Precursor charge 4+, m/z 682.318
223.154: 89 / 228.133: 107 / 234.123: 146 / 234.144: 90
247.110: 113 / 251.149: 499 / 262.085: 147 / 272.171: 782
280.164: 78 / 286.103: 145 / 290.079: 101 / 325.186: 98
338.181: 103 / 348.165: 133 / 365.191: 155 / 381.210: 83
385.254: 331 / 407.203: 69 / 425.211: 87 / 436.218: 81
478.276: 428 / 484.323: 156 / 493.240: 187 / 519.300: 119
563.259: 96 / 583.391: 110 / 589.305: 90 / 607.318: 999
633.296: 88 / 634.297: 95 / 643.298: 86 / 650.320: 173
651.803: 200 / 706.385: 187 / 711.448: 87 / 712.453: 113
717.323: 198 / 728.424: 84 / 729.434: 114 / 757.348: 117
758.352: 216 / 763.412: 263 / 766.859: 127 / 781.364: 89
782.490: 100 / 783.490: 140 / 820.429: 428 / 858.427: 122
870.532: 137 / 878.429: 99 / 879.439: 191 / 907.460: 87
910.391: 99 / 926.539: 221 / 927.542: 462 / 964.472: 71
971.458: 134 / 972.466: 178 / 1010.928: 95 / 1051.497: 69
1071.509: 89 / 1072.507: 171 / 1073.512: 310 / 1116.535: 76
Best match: LHSSPQMAAQHNMVDDGSGGVEIW[Trp->Kynurenin]R
Probability: 0.90
Modifications: oxidation to kynurenine on W24; Elemental formula: C113H176N36O39S2; Explained intensity: 43%; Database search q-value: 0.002; Source protein: Scinderin (Scin, Q60604); Position in protein: 378-402; Order taken from the database: L1-H2, P5-Q6, A8-Q10, H11-N12, W24-R25
What each peak is:
223.154	a2
251.149	b2
338.181	b3
348.165	y2-NH3
365.191	y2
407.203	b4-H2O
425.211	b4
478.276	y3
589.305	y4-H2O
607.318	y4
633.296	b6-NH3
650.320	b6
651.803	b12++
706.385	y5
717.323	b13++
763.412	y6
766.859	b14++
781.364	b7
820.429	y7
907.460	y8
910.391	b17++
964.472	y9
1010.928	b20++
1051.497	b10

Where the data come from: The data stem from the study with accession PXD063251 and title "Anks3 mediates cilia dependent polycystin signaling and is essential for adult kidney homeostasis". Taxon: Mus musculus. The sample: strain: Pkd1 flox/flox; Pax8rtTA; TetOCre; material: primary kidney cell culture; extract: anti-Anks3 immunoprecipitate, 75 kDa gel band. Protease for the digest: trypsin. The mass spectrometer used for acquisition was Q Exactive Plus.